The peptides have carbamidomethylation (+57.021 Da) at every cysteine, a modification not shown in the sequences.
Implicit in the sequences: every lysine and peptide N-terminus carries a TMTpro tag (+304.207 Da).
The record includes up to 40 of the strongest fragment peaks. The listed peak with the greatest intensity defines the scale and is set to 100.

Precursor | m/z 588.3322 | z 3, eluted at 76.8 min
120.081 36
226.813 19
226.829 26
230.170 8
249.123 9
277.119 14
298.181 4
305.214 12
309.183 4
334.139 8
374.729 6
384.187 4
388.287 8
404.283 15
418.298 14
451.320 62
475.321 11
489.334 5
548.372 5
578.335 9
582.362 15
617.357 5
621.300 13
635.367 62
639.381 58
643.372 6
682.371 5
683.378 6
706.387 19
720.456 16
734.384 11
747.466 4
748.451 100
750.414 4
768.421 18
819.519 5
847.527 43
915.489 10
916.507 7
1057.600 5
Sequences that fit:
#1 ICQPILLGYPER | very likely, 90%
PTMs: only the fixed ones
Monoisotopic mass: 1761.9772 Da
Error: -1.4 ppm
Observed mass: 1761.975 Da
Order taken from the database: P4-L6, G8-R12
Peaks accounted for: 305.214 is cleaved tag; 384.187 is y3-NH3; 418.298 is b1; 578.335 is b2; 621.300 is y5; 706.387 is b3; 734.384 is y6; 1057.600 is y9

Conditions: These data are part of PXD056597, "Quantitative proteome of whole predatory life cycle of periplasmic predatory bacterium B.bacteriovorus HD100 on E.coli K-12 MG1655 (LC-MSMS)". The sample derives from Bdellovibrio bacteriovorus HD100. Recorded for this sample: strain: HD100 and K-12 MG1655; material: cell pellet; genotype: wild type; medium: Ca/HEPES buffer. Digestion protease: trypsin. The measurements were made on Orbitrap Fusion Lumos.